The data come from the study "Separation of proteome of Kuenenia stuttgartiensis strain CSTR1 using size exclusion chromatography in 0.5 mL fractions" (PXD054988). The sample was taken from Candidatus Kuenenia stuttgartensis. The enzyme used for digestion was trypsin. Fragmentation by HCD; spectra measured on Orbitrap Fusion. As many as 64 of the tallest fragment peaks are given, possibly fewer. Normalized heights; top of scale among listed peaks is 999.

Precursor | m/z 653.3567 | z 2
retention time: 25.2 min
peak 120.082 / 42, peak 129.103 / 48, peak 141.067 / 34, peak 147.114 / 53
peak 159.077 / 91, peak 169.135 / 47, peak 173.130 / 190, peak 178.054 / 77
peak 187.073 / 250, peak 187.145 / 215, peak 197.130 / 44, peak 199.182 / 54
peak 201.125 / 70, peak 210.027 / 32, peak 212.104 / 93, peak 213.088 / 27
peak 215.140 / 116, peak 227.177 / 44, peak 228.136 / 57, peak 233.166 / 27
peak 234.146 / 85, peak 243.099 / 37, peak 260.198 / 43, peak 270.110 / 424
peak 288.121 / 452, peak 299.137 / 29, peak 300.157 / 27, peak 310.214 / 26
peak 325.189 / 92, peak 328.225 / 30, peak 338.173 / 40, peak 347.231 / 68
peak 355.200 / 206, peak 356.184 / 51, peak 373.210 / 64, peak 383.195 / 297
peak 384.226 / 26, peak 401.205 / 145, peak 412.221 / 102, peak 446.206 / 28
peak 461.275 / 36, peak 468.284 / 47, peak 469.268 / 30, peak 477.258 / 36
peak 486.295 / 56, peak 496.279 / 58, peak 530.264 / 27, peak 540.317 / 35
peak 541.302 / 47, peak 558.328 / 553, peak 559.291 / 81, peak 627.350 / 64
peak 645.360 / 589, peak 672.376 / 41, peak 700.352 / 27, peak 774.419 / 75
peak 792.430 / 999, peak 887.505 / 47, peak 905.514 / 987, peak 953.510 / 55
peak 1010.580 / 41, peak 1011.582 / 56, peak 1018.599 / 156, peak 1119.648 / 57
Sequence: GETILFSPNLSK (99%)
PTMs: none
Elemental formula: C59H96N14O19
Calculated mass: 1304.6976 Da
Error: +0.9 ppm
Share of listed intensity explained: 86%
Bonds covered: 10 of 11
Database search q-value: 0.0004
Protein: Glucokinase (GLK, Q1Q3C7)
Residues: 83-94
Protein's organism: Kuenenia stuttgartiensis
Assignments:
792.430,y7
905.514,y8
645.360,y6
558.328,y5
288.121,b3
270.110,b3-H2O
383.195,b4-H2O
187.073,b2
187.145,internal-TI-CO
173.130,internal-LS-CO
1018.599,y9
401.205,b4
215.140,internal-TI
412.221,internal-SPNL
212.104,internal-PN
325.189,internal-PNL
159.077,a2
234.146,y2
774.419,y7-H2O
201.125,internal-LS
347.231,y3
627.350,y6-H2O
373.210,a4
496.279,b5-H2O
1119.648,y10
228.136,internal-NL
199.182,internal-IL-CO
147.114,y1
129.103,y1-H2O
887.505,y8-H2O
541.302,y5-NH3
197.130,internal-TI-H2O
227.177,internal-IL
120.082,immonium F
461.275,y4
540.317,y5-H2O
328.225,internal-TIL
299.137,internal-SPN
446.206,internal-FSPN
310.214,internal-TIL-H2O